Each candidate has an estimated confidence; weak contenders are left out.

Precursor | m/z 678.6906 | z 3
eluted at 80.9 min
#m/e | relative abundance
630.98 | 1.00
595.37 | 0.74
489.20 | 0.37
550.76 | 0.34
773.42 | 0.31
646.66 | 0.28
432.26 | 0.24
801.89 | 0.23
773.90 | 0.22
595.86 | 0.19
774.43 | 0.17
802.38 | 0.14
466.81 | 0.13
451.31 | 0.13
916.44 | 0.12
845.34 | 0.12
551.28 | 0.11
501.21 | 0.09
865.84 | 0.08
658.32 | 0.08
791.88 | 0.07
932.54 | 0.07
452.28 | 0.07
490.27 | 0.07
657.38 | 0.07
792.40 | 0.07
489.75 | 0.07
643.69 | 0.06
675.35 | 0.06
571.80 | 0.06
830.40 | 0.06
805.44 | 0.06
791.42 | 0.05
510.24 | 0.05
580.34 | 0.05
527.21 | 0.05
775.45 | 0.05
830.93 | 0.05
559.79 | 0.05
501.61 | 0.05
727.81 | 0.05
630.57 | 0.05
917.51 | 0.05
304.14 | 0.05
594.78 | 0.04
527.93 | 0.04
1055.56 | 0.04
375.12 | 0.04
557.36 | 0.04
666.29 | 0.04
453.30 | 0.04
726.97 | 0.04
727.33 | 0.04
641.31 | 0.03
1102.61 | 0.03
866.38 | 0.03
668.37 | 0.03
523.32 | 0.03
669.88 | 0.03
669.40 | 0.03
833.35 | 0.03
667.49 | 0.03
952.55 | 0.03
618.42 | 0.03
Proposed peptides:
  (tmtpro)-LDGENVSVAAVWGGAER (confident)
Chemical formula: C82[13C]7H141N23[15N]2O29; Precursor error: -0.1 ppm; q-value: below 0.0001; Source protein: Alpha-glucosides-binding periplasmic protein AglE (KY5_3136, A0A291Q9P4); Protein positions: 63-79; Neutral mass: 2033.050 Da; Stretches of unproven order: L1-N5, S7-V8, E16-R17
Fragment assignments: 304.14 (y2+) | 375.12 (y3+) | 432.26 (y4+) | 489.20 (y5+) | 675.35 (y6+) | 845.34 (y8+) | 916.44 (y9+) | 1102.61 (y11+) | 833.35 (b5+) | 932.54 (b6+) | 466.81 (b6++) | 595.37 (b9++) | 630.98 (b10++) | 773.42 (b12++) | 801.89 (b13++) | 865.84 (b15++) | 657.38 (y6-H2O+) | 550.76 (b8-H2O++) | 917.51 (y9+ 13C)

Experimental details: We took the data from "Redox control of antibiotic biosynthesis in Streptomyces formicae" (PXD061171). The sample derives from Streptomyces formicae. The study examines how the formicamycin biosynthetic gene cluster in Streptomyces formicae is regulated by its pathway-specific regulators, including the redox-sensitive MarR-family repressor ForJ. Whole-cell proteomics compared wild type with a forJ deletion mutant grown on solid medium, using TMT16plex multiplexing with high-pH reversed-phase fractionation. Protease used: trypsin. Acquisition: CID on Orbitrap Eclipse. MS2 resolution: low (0.5 m/z tolerance).